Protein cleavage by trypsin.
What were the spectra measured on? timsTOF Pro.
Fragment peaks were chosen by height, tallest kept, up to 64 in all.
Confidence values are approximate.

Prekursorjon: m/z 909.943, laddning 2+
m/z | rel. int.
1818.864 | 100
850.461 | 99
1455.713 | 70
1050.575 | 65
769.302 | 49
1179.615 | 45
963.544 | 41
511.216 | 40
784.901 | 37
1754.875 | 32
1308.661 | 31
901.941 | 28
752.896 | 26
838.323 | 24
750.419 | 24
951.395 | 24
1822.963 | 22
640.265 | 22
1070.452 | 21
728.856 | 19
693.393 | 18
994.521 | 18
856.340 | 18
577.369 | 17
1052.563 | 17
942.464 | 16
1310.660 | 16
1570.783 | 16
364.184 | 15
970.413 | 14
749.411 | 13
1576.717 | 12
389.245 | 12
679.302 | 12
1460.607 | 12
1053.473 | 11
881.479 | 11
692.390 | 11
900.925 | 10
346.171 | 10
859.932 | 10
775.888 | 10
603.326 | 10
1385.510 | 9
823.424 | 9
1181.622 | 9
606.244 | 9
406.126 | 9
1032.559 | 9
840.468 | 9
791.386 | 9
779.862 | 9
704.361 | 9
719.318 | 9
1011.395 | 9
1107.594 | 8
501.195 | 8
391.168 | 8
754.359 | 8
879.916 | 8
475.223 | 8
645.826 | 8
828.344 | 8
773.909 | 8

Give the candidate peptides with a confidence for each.
SYIM(+15.99)EESITGDFAIVK
Confidence in the match: near certain

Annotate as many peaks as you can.
p at 1818.86, y8 at 850.46, y13 at 1455.71, y10 at 1050.58, b6 at 769.30, y11 at 1179.62, y9 at 963.54, b4 at 511.22, y14(2+) at 784.90, y12 at 1308.66, y14-64(2+) at 752.90, b7-18 at 838.32, b8-18 at 951.40, b5 at 640.27, b9 at 1070.45, b7 at 856.34, y5 at 577.37, b3 at 364.18, y7 at 749.41, b13 at 1460.61, y6 at 692.39, p-18(2+) at 900.93, b3-18 at 346.17, y14-18(2+) at 775.89, internal M(+15.99)EE at 406.13, y10-18 at 1032.56, y12-18(2+) at 645.83, a7 at 828.34